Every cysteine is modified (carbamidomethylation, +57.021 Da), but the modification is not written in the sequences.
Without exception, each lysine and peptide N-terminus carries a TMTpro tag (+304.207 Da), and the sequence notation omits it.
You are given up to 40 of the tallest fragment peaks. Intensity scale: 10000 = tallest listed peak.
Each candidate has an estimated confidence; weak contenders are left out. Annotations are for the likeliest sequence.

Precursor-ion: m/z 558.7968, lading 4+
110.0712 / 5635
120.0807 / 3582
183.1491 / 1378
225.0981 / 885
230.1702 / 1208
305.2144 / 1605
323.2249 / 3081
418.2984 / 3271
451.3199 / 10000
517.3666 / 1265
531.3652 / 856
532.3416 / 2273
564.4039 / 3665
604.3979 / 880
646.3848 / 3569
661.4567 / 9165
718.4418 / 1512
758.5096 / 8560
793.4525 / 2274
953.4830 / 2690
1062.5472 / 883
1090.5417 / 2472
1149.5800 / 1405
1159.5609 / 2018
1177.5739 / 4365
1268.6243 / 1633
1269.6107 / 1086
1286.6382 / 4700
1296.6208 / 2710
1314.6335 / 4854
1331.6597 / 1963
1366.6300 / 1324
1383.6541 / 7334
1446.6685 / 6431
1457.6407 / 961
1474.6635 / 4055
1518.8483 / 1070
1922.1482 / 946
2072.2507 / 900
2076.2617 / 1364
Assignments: 110.0712 Imm-H, 120.0807 Imm-F, 225.0981 HS internal, 305.2144 whole tag, 418.2984 b1, 451.3199 y1, 532.3416 b2, 564.4039 y2, 646.3848 b3, 661.4567 y3, 758.5096 y4, 793.4525 b4, 953.4830 b5, 1062.5472 a6, 1090.5417 b6, 1149.5800 a7, 1159.5609 b7-H2O, 1177.5739 b7, 1286.6382 a8, 1296.6208 b8-H2O, 1314.6335 b8, 1446.6685 a9, 1457.6407 b9-NH3, 1474.6635 b9
Suggested sequence: INNFCHSHCPPIK
Posterior probability: 0.99
Chemical formula: C86[13C]14H156N24[15N]4O25S2; Source protein: Ubiquitin-like modifier activating enzyme 6 (Uba6, A0ABK0LTY5); Organism: Rattus norvegicus

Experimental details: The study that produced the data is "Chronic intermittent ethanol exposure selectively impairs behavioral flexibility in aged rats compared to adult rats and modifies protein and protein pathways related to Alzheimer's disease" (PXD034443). Organism of origin: Rattus norvegicus. The sample: material: hippocampus; time: young adult (8 weeks old at start); tmt mix: ethanol gavage and water gavage rats; fraction: 12. Cleaved with trypsin. Spectra from Q Exactive HF.